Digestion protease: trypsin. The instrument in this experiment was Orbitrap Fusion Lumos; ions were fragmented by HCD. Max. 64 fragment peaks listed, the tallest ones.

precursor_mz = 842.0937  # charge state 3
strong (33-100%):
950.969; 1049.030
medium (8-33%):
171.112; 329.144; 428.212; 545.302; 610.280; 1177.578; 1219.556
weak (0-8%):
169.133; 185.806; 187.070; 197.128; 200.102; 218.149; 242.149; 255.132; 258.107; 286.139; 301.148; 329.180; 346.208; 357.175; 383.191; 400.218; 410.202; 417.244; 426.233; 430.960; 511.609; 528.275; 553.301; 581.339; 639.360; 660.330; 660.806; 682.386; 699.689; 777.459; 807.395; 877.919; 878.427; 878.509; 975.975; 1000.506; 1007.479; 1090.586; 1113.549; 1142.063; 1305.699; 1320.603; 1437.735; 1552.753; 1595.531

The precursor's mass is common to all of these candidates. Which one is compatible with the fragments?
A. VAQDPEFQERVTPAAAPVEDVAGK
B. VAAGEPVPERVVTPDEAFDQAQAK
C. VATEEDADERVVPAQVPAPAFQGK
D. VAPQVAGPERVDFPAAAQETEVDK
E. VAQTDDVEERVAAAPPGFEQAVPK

It's B: VAAGEPVPERVVTPDEAFDQAQAK.

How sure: very strong, 99%
What each peak is: 1049.03 (y19^2), 950.97 (y17^2), 171.11 (b2), 1177.58 (y22^2), 329.14 (internal AAGE), 545.30 (y5), 428.21 (b5), 1219.56 (y11), 610.28 (y11^2), 169.13 (internal PV-CO), 1142.06 (y21^2), 242.15 (b3), 258.11 (internal AGE), 1007.48 (y9), 807.40 (y7), 400.22 (y4-NH3), 197.13 (internal PV), 660.33 (y6), 528.28 (y5-NH3), 878.43 (y8), 553.30 (b11^2), 383.19 (internal GEPV), 1320.60 (y12), 417.24 (y4), 1113.55 (y20^2), 1305.70 (b13), 187.07 (internal GE), 1000.51 (y18^2), 660.81 (y12^2), 329.18 (y3-NH3), 682.39 (internal PERVVT), 410.20 (b5-H2O), 218.15 (y2), 346.21 (y3), 200.10 (internal QA), 581.34 (internal PERVV)